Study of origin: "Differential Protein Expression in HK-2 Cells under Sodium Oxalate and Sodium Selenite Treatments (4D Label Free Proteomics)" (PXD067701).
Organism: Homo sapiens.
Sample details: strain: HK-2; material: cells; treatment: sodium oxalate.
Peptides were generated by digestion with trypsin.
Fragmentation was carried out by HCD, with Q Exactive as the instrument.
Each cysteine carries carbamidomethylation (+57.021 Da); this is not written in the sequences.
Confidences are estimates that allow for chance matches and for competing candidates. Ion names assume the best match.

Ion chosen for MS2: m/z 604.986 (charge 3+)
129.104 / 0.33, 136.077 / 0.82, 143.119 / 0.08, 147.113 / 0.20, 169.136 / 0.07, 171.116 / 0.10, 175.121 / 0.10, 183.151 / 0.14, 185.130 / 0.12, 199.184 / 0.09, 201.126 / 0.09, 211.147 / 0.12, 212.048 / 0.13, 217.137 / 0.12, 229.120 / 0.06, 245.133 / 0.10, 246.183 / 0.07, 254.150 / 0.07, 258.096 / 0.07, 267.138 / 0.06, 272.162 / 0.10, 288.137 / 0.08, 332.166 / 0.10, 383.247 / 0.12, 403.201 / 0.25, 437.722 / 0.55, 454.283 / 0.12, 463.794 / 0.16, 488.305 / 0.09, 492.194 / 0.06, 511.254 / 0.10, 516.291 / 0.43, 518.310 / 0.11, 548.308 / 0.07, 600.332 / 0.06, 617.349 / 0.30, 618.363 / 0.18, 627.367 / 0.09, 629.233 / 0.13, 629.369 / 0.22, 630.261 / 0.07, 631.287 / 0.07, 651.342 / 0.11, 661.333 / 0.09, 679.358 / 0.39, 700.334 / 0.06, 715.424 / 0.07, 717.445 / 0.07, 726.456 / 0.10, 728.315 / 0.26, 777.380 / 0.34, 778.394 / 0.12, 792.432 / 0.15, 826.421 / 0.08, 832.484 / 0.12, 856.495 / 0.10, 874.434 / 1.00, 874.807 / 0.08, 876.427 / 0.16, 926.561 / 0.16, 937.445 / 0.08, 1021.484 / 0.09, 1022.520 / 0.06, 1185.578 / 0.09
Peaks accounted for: 147.11: y1, 246.18: y2, 383.25: y3, 454.28: y4, 617.35: y5, 777.38: y6, 874.43: y7, 437.72: y7++, 1021.48: y8, 511.25: y8++, 211.15: b2, 516.29: b5, 629.37: b6, 792.43: b7, 129.10: y1-H2O, 600.33: y5-NH3, 183.15: a2, 185.13: internal AI, 217.14: internal PF-CO, 245.13: internal PF, 258.10: internal PC, 272.16: internal SAI, 332.17: internal PFS, 403.20: internal PFSA, 492.19: internal PCYA, 136.08: immonium Y
Call: IPFSAIYFPCYAHVK
Est. probability: 99%
Modified residues: only the fixed ones | Molecular formula: C89H125N19O20S | Calculated monoisotopic mass: 1811.9069 Da | Share of listed intensity explained: 60% | Cleavages seen: 11 of 14 | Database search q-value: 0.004 | From protein: Electrogenic aspartate/glutamate antiporter SLC25A13, mitochondrial (SLC25A13, Q9UJS0) | Protein positions: 494-508 | Protein's organism: Homo sapiens | Precursor neutral mass: 1811.936 Da | Specificity: one end was not made by the enzyme | Stretches of unproven order: I1-P2, F3-A5